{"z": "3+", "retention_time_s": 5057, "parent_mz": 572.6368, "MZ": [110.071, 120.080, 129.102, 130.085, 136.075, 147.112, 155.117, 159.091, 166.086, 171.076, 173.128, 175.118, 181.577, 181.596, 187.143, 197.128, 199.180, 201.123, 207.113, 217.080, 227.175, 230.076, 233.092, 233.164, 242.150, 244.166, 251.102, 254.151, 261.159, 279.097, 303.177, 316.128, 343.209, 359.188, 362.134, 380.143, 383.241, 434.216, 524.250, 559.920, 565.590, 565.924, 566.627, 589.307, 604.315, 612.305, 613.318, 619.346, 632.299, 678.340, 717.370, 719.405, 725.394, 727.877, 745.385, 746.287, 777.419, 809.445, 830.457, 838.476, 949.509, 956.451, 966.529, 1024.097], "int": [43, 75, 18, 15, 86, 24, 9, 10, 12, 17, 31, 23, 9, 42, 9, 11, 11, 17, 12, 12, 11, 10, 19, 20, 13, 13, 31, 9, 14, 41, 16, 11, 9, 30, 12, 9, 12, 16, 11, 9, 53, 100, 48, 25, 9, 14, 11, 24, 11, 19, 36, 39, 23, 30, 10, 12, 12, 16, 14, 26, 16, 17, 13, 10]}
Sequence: YDTVGTIQLINDHVK (99%)
Mods: none | Theoretical neutral mass: 1714.8890 Da | Mass error: -0.2 ppm | Share of listed intensity explained: 38% | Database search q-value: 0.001 | Cleavage: one end was not made by the enzyme | Order taken from the database: Y1-D2, G5-I7, N11-D12, H13-V14
Peaks accounted for: 136.075 -> Imm-Y, 566.627 -> prec-H2O(3+), 110.071 -> Imm-H, 279.097 -> b2, 719.405 -> y13(2+), 251.102 -> a2, 359.188 -> internal TVGT, 838.476 -> y7, 147.112 -> y1, 619.346 -> y11(2+), 725.394 -> y6, 129.102 -> y1-H2O, 949.509 -> y8-NH3, 130.085 -> y1-NH3, 612.305 -> y5, 966.529 -> y8, 383.241 -> y3, 362.134 -> b3-H2O, 380.143 -> b3

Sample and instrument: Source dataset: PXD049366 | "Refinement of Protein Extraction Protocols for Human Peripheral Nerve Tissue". Species of origin: Homo sapiens. Sample conditions: material: sural nerve tissue, fresh frozen; extract: RIPA buffer then 8 M urea, Bullet Blender; dose: 4700 µg tissue. Proteins were subjected to digestion with trypsin. Tandem mass spectra were obtained on Orbitrap Eclipse by means of HCD fragmentation.